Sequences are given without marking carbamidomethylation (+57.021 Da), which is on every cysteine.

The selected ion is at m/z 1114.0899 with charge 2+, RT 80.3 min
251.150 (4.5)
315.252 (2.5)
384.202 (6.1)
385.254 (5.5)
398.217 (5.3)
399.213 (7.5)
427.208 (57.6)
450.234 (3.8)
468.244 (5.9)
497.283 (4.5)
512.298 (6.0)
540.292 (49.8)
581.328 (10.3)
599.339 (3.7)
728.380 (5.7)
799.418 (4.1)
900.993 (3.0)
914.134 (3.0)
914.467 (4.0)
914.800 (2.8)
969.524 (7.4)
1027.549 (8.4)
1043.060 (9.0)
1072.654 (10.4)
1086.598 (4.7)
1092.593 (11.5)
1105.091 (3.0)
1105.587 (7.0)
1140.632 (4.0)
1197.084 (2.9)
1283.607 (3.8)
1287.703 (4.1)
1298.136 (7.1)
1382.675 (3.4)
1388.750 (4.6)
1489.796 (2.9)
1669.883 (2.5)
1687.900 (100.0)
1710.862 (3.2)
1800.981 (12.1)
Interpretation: [Carbamyl]-VFHLPTTTFIGGQESALPLR (0.99)
Formula: C102H159N27O29
Theoretical neutral mass: 2226.1797 Da
Protein: 2-oxoglutarate dehydrogenase complex component E1 (OGDH, Q02218)
Location: 185-204
Protein's organism: Homo sapiens
Observed mass: 2226.165 Da
Residues whose order the peaks leave open: P5-T6, G11-L17, P18-R20
Assigned peaks: [(251.150, "internal HL"), (385.254, "y3+"), (398.217, "internal FHL"), (399.213, "a3+"), (427.208, "b3+"), (512.298, "a4+"), (540.292, "b4+"), (900.993, "y17++"), (969.524, "y18++"), (1027.549, "y10+"), (1043.060, "y19++"), (1105.091, "prec-H2O++"), (1105.587, "prec-NH3++"), (1140.632, "y11+"), (1287.703, "y12+"), (1388.750, "y13+"), (1489.796, "y14+"), (1669.883, "y16-H2O+"), (1687.900, "y16+"), (1800.981, "y17+")]

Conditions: This sample is of Homo sapiens origin. Sample details: strain: BT-474; material: cultured breast cancer cells; extract: full proteome, hydrophilic strong anion exchange fractionation; fraction: 5. Enzymatic digestion was performed using trypsin. The fragments were produced by HCD.